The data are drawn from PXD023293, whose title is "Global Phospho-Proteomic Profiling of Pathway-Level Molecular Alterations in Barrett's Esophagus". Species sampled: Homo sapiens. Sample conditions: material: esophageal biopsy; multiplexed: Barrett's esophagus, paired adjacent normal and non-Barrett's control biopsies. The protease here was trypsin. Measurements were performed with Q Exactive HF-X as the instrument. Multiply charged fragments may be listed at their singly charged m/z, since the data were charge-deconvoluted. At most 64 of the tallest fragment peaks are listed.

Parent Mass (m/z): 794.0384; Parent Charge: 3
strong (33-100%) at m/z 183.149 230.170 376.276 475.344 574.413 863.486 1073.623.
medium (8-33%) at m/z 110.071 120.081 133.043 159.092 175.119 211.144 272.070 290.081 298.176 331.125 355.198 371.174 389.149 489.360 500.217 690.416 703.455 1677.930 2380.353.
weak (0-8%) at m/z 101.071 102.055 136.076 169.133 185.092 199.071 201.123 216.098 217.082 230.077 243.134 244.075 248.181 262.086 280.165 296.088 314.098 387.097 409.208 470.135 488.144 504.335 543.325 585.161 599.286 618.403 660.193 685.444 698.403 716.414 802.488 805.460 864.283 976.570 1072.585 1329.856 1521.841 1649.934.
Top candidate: EC[Carbamidomethyl]DTDGWTNDIPIC[Carbamidomethyl]EVVK[TMT6plex]
How sure: firm
Mods: carbamidomethylation on C2, carbamidomethylation on C14 and a TMT 6/10/11-plex tag on K18
Chemical formula: C98[13C]4H159N24[15N]O36S2
Error: +0.3 ppm
Intensity explained: 72%
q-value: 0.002
Species: Homo sapiens
Peak labels: 376.276 [y1] | 475.344 [y2] | 230.170 [tag ion] | 183.149 [int IP-CO] | 863.486 [y5] | 574.413 [y3] | 1073.623 [y7] | 290.081 [b2] | 703.455 [y4] | 371.174 [int PIC[Carbamidomethyl]] | 159.092 [immonium W] | 211.144 [int IP] | 500.217 [int PIC[Carbamidomethyl]E] | 331.125 [int TND] | 133.043 [immonium C(cam)] | 272.070 [b2-H2O] | 389.149 [int C[Carbamidomethyl]EV] | 387.097 [b3-H2O] | 262.086 [a2] | 488.144 [b4-H2O] | 976.570 [y6] | 216.098 [int TN] | 199.071 [int DT-H2O] | 864.283 [b7] | 660.193 [b6-H2O] | 230.077 [int ND] | 102.055 [a1] | 599.286 [int PIC[Carbamidomethyl]EV] | 217.082 [int DT] | 685.444 [y4-H2O]